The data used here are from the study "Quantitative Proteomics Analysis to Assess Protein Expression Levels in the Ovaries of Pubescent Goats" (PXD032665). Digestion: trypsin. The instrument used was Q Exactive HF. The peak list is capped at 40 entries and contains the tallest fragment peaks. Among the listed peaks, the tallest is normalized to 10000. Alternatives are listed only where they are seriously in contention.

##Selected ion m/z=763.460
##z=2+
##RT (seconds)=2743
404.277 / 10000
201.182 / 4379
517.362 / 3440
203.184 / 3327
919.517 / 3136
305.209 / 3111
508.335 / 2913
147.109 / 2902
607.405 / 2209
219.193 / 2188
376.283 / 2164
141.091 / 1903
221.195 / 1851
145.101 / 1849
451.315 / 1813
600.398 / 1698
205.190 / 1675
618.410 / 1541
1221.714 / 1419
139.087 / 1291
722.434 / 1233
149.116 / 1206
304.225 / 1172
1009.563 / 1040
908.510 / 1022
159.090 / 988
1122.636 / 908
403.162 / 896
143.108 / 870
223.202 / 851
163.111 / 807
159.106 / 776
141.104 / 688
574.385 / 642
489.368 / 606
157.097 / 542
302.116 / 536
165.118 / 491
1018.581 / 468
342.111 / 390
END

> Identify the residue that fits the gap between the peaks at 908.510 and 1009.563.
The interval measures 101.053 and matches threonine (T), residue mass 101.048.

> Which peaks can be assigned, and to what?
404.277: b(1), 517.362: b(2), 919.517: b(5), 305.209: whole tag, 508.335: y(2), 607.405: y(3), 376.283: a(1), 451.315: y(1), 600.398: b(3)-H2O, 618.410: b(3), 722.434: y(4), 1009.563: y(6), 908.510: y(5), 159.090: immonium W, 1122.636: y(7), 489.368: a(2), 157.097: internal VG, 1018.581: b(6)

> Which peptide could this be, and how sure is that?
[iTRAQ8plex]-VLTWDVGK[iTRAQ8plex] (99%)

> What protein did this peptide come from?
AP-3 complex subunit mu-1 (AP3M1, A0A452DKD6), residues 338 to 345; number of other genes with the same peptide: 2.

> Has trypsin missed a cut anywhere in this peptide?
It has none.

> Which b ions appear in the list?
b1, b2, b3, b5 and b6.

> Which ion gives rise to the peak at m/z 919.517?
The ion observed at m/z 919.517 is b(5). It represents the first 5 residues (VLTWD), charge 1+.